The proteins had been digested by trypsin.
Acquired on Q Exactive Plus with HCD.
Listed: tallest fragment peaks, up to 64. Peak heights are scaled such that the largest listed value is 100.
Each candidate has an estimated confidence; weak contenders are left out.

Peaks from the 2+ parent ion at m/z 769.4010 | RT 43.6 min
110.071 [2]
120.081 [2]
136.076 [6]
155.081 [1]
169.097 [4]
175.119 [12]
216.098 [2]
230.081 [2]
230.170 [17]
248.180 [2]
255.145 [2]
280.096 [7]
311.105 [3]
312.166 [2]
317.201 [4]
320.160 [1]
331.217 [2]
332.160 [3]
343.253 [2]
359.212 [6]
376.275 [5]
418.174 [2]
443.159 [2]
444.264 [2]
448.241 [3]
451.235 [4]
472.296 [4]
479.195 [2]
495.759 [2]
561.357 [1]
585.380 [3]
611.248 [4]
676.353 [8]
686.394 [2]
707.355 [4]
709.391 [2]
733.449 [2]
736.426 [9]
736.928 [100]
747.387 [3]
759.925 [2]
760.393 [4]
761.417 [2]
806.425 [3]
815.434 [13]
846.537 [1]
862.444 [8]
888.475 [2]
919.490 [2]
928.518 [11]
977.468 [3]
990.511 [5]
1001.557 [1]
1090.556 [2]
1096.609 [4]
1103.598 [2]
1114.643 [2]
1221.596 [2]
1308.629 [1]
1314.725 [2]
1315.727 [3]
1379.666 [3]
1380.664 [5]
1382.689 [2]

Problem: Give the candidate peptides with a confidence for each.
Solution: [TMT6plex]-SMLDATAAIMER
Conf.: high

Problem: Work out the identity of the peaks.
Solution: y1 = 175.119; whole tag = 230.170; b1 = 317.201; y3-17 = 418.174; b2 = 448.241; b4 = 676.353; b5 = 747.387; precursor-18^2 = 760.393; y8 = 862.444; y9 = 977.468; b8 = 990.511; y10 = 1090.556; b9 = 1103.598; y11 = 1221.596

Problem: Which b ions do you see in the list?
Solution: b1, b2, b4, b5, b8 and b9.

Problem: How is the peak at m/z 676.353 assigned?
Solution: You are looking at b4 at m/z 676.353, which corresponds to the first 4 residues (SMLD), charge 1+.